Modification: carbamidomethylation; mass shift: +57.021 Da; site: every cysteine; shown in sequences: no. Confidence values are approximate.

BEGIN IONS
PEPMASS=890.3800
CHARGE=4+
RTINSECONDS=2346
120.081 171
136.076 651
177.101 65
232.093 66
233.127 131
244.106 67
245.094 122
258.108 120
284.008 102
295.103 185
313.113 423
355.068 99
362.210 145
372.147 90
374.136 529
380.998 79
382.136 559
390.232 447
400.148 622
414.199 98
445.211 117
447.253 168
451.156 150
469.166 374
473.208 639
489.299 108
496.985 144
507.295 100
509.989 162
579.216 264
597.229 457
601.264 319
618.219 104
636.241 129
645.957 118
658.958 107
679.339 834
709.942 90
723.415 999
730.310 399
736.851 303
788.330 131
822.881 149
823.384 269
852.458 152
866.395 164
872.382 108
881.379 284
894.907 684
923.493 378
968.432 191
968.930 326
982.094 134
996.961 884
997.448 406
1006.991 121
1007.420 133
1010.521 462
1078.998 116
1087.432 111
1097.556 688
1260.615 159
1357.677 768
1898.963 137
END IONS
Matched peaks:
390.232: y4
489.299: y5 +V
723.415: y7 +PH
362.210: y7²⁺
852.458: y8 +E
923.493: y9 +A
1010.521: y10 +S
1097.556: y11 +S
1260.615: y12 +Y
1357.677: y13 +P
679.339: y13²⁺
736.851: y14²⁺ +D
822.881: y16²⁺ +GD
866.395: y17²⁺ +S
894.907: y18²⁺ +G
968.432: y19²⁺ +F
645.957: y19³⁺
996.961: y20²⁺ +G
313.113: b4-NH3
400.148: b5-NH3
232.093: SGS internal
258.108: QE internal
414.199: VQEG internal
120.081: Imm-F
136.076: Imm-Y
823.384: y16²⁺ iso1
968.930: y19²⁺ iso1
Proposed peptides: {"QGSGSSQPMEVQEGYGFGSGDDPYSSAEPHVSGVK isolated at M+1": "long shot, 25%", "QGSGSSQPMEVQ[Deamidated]EGYGFGSGDDPYSSAEPHVSGVK": "long shot, 25%", "QGSGSSQ[Deamidated]PMEVQEGYGFGSGDDPYSSAEPHVSGVK": "long shot, 20%", "Q[Deamidated]GSGSSQPMEVQEGYGFGSGDDPYSSAEPHVSGVK": "long shot, 20%"}
Source protein: Transcription intermediary factor 1-beta (TRIM28, Q13263)
Residues: 435-469
Taxon: Homo sapiens
Observed mass: 3557.491 Da (M+1 peak)

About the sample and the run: The sample originates from Homo sapiens. Digestion enzyme: trypsin. These are HCD spectra.